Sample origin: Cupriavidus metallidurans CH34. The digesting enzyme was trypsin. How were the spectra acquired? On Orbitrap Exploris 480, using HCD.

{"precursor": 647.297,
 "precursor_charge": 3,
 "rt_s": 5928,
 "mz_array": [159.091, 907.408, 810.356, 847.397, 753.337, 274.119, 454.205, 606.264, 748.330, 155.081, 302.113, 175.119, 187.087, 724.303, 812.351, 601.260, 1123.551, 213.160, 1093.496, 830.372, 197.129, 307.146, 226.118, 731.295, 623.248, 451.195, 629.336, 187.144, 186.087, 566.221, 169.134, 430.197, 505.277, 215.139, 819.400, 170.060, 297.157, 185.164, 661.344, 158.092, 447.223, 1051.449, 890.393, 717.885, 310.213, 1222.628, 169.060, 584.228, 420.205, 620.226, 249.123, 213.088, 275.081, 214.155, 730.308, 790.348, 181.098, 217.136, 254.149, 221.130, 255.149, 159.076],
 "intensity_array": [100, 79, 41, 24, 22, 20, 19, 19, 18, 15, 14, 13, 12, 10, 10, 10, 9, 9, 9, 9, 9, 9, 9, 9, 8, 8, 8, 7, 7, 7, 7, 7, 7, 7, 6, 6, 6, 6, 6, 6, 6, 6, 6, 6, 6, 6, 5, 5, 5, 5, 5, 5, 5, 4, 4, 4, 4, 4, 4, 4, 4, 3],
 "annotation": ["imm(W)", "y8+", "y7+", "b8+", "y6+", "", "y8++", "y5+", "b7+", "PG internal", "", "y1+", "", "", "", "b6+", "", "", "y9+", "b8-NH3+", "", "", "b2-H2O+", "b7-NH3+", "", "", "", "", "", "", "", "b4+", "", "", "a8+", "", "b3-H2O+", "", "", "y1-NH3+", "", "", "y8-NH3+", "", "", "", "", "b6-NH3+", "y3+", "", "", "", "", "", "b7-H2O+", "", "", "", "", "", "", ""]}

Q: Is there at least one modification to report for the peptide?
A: No reportable modification.

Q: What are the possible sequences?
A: KDADGNFVWPGFGENMR [0.99]

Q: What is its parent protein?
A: Phosphoenolpyruvate carboxykinase [GTP] (pckG, Q1LHC7), residues 515 to 531.

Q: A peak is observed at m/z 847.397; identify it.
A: m/z 847.397 = b8+; the first 8 residues (KDADGNFV), charge 1+.